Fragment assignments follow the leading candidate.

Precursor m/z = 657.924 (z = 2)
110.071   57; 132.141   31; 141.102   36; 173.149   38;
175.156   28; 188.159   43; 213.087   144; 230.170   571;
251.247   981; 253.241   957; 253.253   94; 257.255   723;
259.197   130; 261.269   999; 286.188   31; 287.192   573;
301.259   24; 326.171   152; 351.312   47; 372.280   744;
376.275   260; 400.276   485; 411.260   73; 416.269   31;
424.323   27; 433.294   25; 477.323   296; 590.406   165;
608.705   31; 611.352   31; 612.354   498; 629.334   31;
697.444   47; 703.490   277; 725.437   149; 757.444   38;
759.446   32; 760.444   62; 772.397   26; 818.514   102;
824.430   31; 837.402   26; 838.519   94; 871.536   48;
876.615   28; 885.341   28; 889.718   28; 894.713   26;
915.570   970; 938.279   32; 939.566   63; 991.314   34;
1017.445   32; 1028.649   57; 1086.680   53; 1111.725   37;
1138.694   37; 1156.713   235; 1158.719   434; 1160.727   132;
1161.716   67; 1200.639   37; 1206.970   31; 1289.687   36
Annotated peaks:
376.275 y1+
477.323 y2+
590.406 y3+
703.490 y4+
818.514 y5+
915.570 y6+
1028.649 y7+
287.192 b1+
400.276 b2+
612.354 b4+
725.437 b5+
838.519 b6+
939.566 b7+
259.197 a1+
372.280 a2+
697.444 a5+
213.087 PD internal
326.171 IPD internal
230.170 intact tag
First choice: (tmt)-GIPDLLTK(tmt)
Posterior probability: 99%
Modified residues: a TMT 6/10/11-plex tag on the N-terminus and a TMT 6/10/11-plex tag on K8
Elemental formula: C55[13C]8H109N11[15N]2O16
Intensity explained: 49%
Cleavages seen: 7 of 7
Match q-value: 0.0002
Measured neutral mass: 1313.833 Da

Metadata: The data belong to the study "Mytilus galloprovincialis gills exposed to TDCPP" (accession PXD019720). Sample: Mytilus galloprovincialis. Sample conditions: run type: fraction series; material: gills; mixed conditions: control, solvent control (acetone) and TDCPP 10 µg/L at 7 and 28 days; extract: high pH reversed-phase peptide fraction; fraction: fraction 6. The protease here was trypsin. Measured on LTQ Orbitrap Elite.